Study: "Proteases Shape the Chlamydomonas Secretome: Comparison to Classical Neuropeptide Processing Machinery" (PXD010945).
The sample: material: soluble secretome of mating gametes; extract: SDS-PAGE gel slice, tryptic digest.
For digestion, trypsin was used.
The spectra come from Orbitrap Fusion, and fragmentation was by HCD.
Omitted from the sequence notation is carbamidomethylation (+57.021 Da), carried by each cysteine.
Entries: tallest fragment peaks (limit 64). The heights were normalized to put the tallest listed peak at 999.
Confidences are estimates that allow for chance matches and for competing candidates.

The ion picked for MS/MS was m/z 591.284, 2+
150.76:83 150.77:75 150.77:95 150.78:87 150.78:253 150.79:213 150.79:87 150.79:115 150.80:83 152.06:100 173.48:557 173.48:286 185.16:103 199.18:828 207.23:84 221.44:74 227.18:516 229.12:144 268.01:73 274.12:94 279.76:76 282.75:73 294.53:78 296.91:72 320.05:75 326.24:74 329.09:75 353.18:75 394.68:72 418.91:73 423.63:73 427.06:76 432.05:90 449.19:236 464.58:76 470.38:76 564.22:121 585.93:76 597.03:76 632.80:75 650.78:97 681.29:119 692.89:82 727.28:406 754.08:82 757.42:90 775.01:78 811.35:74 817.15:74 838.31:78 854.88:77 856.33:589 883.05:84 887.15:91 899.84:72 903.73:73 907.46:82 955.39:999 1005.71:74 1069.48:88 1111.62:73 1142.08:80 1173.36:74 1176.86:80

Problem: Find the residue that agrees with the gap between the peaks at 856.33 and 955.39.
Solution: The spacing of 99.06 matches valine (V), whose residue mass is 99.07.

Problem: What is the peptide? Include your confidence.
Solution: LLVEYDNCR
Conf.: confident, 99%

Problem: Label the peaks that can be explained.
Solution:
449.19,y3
564.22,y4
727.28,y5
856.33,y6
955.39,y7
227.18,b2
326.24,b3
838.31,y6-H2O
199.18,a2
229.12,int. VE

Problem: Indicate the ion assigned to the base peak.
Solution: The signal at m/z 955.39 corresponds to y7, namely the last 7 residues (VEYDNCR), charge 1+.